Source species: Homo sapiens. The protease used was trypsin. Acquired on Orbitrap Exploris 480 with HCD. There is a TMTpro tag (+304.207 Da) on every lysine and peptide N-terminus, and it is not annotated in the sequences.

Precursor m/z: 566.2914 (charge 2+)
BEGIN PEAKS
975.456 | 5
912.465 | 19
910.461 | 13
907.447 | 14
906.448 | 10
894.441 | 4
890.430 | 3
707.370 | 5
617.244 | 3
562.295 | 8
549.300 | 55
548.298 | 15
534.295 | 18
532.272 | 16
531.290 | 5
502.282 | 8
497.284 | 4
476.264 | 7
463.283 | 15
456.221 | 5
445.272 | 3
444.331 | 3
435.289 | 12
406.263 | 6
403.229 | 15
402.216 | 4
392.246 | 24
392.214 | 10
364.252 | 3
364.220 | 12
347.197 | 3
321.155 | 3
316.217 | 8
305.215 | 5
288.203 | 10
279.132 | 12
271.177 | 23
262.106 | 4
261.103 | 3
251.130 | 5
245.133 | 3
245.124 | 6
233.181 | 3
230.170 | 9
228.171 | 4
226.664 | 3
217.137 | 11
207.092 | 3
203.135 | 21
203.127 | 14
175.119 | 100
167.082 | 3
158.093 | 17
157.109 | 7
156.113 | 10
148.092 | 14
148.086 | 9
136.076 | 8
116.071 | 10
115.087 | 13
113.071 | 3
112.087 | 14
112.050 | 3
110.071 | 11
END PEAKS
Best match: TMM[Oxidation]SVSR - about even; TM[Oxidation]MSVSR - about even
These differ only in where the modification sits.
Organism: Homo sapiens
Precursor neutral mass: 1130.568 Da
Peak labels (top candidate):
112.087  imm(R-NH3)
157.109  y1-H2O
158.093  y1-NH3
175.119  y1
245.124  y2-NH3
305.215  intact tag
406.263  b1
531.290  y5-CH4SO
534.295  precursor-CH4SO++
707.370  b4-CH4SO